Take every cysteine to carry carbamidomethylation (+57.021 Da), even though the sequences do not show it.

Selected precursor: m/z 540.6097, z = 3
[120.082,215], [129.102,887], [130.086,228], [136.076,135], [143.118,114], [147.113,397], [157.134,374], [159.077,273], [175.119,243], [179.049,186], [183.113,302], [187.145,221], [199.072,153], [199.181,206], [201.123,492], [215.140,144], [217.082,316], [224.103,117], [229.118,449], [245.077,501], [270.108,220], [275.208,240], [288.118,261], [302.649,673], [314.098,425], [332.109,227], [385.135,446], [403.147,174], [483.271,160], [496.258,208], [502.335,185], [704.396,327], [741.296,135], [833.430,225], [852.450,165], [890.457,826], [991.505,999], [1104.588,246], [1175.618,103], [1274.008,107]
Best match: IDESALTGESDQVKK
P(correct): 99%
Modified residues: none; Monoisotopic mass: 1618.8050 Da; Precursor mass error: +1.4 ppm; Protein match: Calcium-transporting ATPase (EmuJ_001191500, A0A068XUQ1)
Peak assignments: y1 at 147.113; y2 at 275.208; y4 at 502.335; y6 at 704.396; y7 at 833.430; y8 at 890.457; y9 at 991.505; y9^2 at 496.258; y10 at 1104.588; y11 at 1175.618; b2 at 229.118; y1-H2O at 129.102; y1-NH3 at 130.086; a2 at 201.123; int SA at 159.077; int LT-CO at 187.145; int ES-H2O at 199.072; int LT at 215.140; int ES at 217.082; int DE at 245.077; int ESA-H2O at 270.108; int ESA at 288.118; int DES-H2O at 314.098; int DES at 332.109; int DESA at 403.147

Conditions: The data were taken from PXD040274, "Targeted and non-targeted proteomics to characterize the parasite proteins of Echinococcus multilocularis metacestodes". Species sampled: Echinococcus multilocularis. Proteolytic enzyme: trypsin. The fragmentation method was HCD.